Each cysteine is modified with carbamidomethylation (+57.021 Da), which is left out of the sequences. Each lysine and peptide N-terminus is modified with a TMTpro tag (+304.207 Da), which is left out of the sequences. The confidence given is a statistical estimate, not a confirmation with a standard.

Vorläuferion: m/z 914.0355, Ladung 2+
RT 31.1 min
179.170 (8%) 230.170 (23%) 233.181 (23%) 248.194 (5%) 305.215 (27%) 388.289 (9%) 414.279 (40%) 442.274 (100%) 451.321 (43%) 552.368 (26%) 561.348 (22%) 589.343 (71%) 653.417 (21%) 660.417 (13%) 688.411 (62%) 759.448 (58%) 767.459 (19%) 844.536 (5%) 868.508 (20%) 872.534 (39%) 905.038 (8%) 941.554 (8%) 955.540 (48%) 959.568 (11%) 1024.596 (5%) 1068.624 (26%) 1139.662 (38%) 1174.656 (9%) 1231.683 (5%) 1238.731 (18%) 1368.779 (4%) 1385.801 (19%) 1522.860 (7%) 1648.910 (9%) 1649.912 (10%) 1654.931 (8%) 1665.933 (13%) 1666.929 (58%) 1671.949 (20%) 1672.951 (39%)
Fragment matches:
y1 +K	451.321
y2 +T	552.368
y3 +T	653.417
y4 +N	767.459
y5 +T	868.508
y6 +S	955.540
y7 +L	1068.624
y8 +A	1139.662
y9 +V	1238.731
y10 +F	1385.801
b1 +H	442.274
b2 +F	589.343
b3 +V	688.411
b4 +A	759.448
b5 +L	872.534
b6 +S	959.568
b8 +TN	1174.656
y10-NH3	1368.779
b6-H2O	941.554
a1	414.279
a2	561.348
a3	660.417
a5	844.536
prec-H2O++	905.038
whole tag	305.215
Candidates:
#1 HFVALSTNTTK (prob. 99%)
Mods: only the fixed ones | Chemical formula: C70[13C]14H137N17[15N]4O23 | Calculated mass: 1826.0547 Da | Error: +0.9 ppm | Intensity explained: 76% | Cleavages seen: 10 of 10 | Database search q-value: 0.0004 | Observed mass: 1826.056 Da

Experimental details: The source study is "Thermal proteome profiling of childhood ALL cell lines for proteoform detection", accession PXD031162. organism=Homo sapiens. Recorded for this sample: material: cells; health: childhood B cell precursor acute lymphoblastic leukemia; extract: soluble protein after heat treatment; fraction: 56. Enzyme used for proteolysis: trypsin. Fragmentation by HCD; spectra measured on Q Exactive HF.